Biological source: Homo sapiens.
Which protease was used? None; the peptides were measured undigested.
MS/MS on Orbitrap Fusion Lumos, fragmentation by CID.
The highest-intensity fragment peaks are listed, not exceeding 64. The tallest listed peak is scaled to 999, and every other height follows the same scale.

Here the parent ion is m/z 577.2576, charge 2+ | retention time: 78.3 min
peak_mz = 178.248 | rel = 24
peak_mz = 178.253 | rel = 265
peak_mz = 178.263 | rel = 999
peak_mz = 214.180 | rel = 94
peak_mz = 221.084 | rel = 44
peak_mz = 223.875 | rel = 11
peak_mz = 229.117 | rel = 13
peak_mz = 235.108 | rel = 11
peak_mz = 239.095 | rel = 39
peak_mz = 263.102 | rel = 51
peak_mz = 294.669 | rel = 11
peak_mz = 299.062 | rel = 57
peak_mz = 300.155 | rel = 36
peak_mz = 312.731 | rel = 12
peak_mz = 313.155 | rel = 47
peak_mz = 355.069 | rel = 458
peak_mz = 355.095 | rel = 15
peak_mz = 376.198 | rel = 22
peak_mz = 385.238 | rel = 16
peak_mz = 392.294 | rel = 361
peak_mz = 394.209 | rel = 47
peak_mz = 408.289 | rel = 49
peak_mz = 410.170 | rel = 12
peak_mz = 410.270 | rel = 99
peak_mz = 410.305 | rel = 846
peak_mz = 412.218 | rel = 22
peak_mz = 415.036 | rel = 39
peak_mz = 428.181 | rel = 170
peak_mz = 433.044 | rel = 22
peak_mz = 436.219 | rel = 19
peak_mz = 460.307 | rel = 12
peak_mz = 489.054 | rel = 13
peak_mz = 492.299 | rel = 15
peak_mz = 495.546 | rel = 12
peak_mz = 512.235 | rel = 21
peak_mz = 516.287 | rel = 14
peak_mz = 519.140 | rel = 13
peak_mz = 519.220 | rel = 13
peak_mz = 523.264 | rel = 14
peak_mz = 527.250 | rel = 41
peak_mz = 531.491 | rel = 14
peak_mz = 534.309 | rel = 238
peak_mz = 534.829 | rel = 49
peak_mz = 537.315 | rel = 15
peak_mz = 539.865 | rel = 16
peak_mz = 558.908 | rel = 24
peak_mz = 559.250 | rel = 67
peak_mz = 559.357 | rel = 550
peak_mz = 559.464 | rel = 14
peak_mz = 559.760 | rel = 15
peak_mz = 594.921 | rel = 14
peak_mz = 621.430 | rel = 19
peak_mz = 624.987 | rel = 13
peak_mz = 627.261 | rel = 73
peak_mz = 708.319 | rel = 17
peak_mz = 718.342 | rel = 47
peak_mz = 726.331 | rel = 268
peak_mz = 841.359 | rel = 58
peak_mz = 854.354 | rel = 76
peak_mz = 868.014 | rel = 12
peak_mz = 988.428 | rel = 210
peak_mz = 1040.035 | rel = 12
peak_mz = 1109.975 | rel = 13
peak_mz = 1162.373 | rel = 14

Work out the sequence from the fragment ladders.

The 2+ precursor at m/z 577.2576 corresponds to a neutral mass of 1152.501 Da.

y ions in order from the C-terminus, measured from water plus a proton (19.018):
y2 313.155: +294.137 = tentatively F + F
y3 428.181: +115.026 = D
y4 527.250: +99.069 = V
y(n) 854.354: +327.104 = a gap (residues unknown)
The last y ion falls 299.15 short of MH+, which corresponds to maybe L/I + W; order not shown

The b series is read from the N-terminus and starts from a proton (1.007):
b2 229.117: +228.110 = maybe D + L/I, or E + V, or M + P; order not shown
b3 300.155: +71.038 = A
b5 512.235: +212.080 = maybe D + P; order not shown
b6 627.261: +115.026 = D
b7 726.331: +99.070 = V
b8 841.359: +115.028 = D
b9 988.428: +147.069 = F
The gap from the last b ion to the whole peptide (MH+, less water) is 147.07, which corresponds to F

From these steps alone: {228.110}A{212.080}DVDFF.

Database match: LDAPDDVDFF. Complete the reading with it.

228.110: LD, 228.111 by calculation
212.080: PD, 212.080 by calculation
The peptide's calculated mass is 1152.498 Da.

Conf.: secure
Assignments:
  229.117 b2
  300.155 b3
  313.155 y2
  410.170 y3-H2O
  428.181 y3
  512.235 b5
  527.250 y4
  627.261 b6
  708.319 b7-H2O
  726.331 b7
  841.359 b8
  854.354 y7
  988.428 b9